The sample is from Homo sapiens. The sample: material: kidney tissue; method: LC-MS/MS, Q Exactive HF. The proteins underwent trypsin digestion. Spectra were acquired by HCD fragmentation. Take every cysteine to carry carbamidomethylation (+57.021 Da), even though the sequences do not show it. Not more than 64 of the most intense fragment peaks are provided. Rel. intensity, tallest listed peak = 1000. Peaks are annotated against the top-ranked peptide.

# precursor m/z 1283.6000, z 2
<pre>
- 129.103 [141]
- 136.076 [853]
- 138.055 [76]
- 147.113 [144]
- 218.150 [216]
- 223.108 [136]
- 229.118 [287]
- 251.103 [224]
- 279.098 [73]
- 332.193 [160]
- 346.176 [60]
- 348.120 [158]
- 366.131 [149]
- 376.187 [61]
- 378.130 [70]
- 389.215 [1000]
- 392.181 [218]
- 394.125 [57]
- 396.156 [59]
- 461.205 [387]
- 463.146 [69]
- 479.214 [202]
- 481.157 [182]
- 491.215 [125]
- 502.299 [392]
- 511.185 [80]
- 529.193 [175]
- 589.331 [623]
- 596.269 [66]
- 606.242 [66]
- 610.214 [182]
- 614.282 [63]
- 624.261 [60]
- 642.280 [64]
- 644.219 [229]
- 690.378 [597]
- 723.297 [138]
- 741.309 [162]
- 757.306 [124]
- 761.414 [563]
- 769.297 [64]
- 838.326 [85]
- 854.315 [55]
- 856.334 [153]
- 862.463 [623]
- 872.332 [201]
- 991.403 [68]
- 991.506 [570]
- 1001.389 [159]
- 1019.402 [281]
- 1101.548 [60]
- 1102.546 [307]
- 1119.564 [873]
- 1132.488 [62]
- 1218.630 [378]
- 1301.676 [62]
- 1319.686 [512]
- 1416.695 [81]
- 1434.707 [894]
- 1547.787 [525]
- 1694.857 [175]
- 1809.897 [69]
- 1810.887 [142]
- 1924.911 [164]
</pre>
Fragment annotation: y1 at 147.11; y2 at 218.15; y3 at 332.19; y4 at 389.22; y5 at 502.30; y6 at 589.33; y7 at 690.38; y8 at 761.41; y9 at 862.46; y10 at 991.51; y11 at 1119.56; y12 at 1218.63; y13 at 1319.69; y14 at 1434.71; y15 at 1547.79; y16 at 1694.86; y17 at 1809.90; y18 at 1924.91; b2 at 229.12; b3 at 392.18; b4 at 479.21; b5 at 642.28; b6 at 757.31; b7 at 872.33; b8 at 1019.40; b9 at 1132.49; y1-H2O at 129.10; y11-H2O at 1101.55; y11-NH3 at 1102.55; y13-H2O at 1301.68; y14-H2O at 1416.70; b4-H2O at 461.21; b5-H2O at 624.26; b7-H2O at 854.32; b8-H2O at 1001.39; a5 at 614.28; a8 at 991.40; int YS-CO at 223.11; int YS at 251.10; int DY at 279.10; int DYS-H2O at 348.12; int DYS at 366.13; int DFL at 376.19; int DDF at 378.13; int YDD at 394.13; int SYDD at 481.16; int DDFL at 491.22; int DYSY at 529.19; immonium Y at 136.08; y17 iso1 at 1810.89
ID: LDYSYDDFLDTVQETATSIGNAK
Chance of being right: 99%
Modified residues: none | Chemical formula: C112H168N26O43 | Calculated monoisotopic mass: 2565.1759 Da | Precursor mass error: +3.7 ppm | Intensity explained: 90% | Bonds covered: 21 of 22 | Source protein: Sushi, von Willebrand factor type A, EGF and pentraxin domain-containing protein 1 (SVEP1, Q4LDE5) | Position in protein: 877-899 | Protein's organism: Homo sapiens | Measured neutral mass: 2565.185 Da